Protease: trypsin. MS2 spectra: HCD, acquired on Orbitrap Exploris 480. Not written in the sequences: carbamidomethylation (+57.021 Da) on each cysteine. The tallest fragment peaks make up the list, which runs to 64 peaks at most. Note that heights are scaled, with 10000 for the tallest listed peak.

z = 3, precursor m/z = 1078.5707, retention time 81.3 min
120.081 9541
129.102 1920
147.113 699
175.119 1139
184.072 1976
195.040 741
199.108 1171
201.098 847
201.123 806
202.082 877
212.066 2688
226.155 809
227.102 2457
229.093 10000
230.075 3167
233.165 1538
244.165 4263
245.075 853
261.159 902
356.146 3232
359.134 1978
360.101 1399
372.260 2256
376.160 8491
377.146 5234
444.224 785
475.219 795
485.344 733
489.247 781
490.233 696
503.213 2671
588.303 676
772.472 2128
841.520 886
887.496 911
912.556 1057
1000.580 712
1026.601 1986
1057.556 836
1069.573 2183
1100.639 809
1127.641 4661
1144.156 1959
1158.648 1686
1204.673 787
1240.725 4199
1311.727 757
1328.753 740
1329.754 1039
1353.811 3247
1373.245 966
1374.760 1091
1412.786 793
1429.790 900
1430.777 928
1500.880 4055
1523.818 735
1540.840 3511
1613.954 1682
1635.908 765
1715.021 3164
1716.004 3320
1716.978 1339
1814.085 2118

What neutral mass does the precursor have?
In daltons, 3232.690, from (m/z − 1.00728) × 3.

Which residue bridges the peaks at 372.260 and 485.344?
The step is 113.084; leucine or isoleucine (L/I) has residue mass 113.084 and matches it.

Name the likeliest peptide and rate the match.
{"NNFLDEN(deam)VSDATVVTLFLLTNANELLKPK": "90%"}

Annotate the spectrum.
120.08 (imm(F)), 129.10 (y1-H2O+), 147.11 (y1+), 201.10 (a2+), 201.12 (int. TV), 212.07 (b2-NH3+), 226.16 (y2-H2O+), 229.09 (b2+), 233.17 (int. FL-CO), 244.17 (y2+), 245.08 (int. DE), 261.16 (int. FL), 359.13 (b3-NH3+), 360.10 (int. DEN(deam)), 372.26 (y3+), 376.16 (b3+), 485.34 (y4+), 489.25 (b4+), 490.23 (int. NFLD), 841.52 (y7+), 912.56 (y8+), 1026.60 (y9+), 1100.64 (y20++), 1127.64 (y10+), 1144.16 (y21++), 1240.73 (y11+), 1353.81 (y12+), 1373.25 (y25++), 1429.79 (y26++), 1500.88 (y13+), 1613.95 (y14+), 1715.02 (y15+), 1814.09 (y16+)

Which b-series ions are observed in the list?
b2, b3 and b4.